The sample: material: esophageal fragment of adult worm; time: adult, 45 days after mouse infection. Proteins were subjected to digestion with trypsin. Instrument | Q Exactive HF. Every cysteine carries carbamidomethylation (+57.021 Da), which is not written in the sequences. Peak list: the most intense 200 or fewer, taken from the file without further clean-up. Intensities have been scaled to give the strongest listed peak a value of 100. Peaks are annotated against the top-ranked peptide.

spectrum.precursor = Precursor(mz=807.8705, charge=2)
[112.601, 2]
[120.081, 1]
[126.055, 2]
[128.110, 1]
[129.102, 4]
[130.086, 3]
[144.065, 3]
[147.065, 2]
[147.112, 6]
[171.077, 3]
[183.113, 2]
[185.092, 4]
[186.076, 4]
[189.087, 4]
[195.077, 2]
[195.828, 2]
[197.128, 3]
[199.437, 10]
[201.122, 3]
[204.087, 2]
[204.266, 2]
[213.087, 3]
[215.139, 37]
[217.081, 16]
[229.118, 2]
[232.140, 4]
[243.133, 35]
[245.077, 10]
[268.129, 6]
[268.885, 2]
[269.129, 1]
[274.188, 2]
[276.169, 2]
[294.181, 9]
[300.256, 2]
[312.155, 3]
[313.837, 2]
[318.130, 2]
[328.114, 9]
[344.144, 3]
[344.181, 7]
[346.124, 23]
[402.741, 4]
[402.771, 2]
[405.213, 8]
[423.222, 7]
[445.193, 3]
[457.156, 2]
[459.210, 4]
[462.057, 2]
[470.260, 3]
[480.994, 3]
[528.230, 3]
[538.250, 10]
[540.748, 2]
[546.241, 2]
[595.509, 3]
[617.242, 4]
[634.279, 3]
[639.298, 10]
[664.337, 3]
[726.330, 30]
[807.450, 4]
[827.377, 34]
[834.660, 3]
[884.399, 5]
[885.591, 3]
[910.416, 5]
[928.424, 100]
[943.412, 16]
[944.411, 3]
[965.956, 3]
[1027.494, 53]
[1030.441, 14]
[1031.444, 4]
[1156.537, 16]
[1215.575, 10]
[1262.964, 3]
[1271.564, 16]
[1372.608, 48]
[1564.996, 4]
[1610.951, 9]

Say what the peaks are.
120.081 imm(F), 129.102 y1-H2O, 130.086 y1-NH3, 147.112 y1, 171.077 TS-H2O internal, 183.113 VT-H2O internal, 189.087 TS internal, 201.122 VT internal, 215.139 a2, 217.081 TD internal, 229.118 EV internal, 243.133 b2, 245.077 DE internal, 276.169 y2-H2O, 294.181 y2, 328.114 ETD-H2O internal, 344.144 DEV internal, 344.181 b3, 346.124 ETD internal, 405.213 y3-H2O, 423.222 y3, 445.193 TDEV internal, 459.210 b4, 538.250 y4, 639.298 y5, 726.330 y6, 827.377 y7, 910.416 y8-H2O, 928.424 y8, 1027.494 y9, 1156.537 y10, 1271.564 y11, 1372.608 y12

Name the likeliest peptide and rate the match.
LETDEVTTSTDEFK [confident, 99%]
Another precursor seems to contribute: PSTIAISPPDTEGDGR, 2+, precursor 806.89. Ions: 185.092 b2, 232.140 y2, 470.260 b5, 634.279 y6, 943.412 y9, 1030.441 y10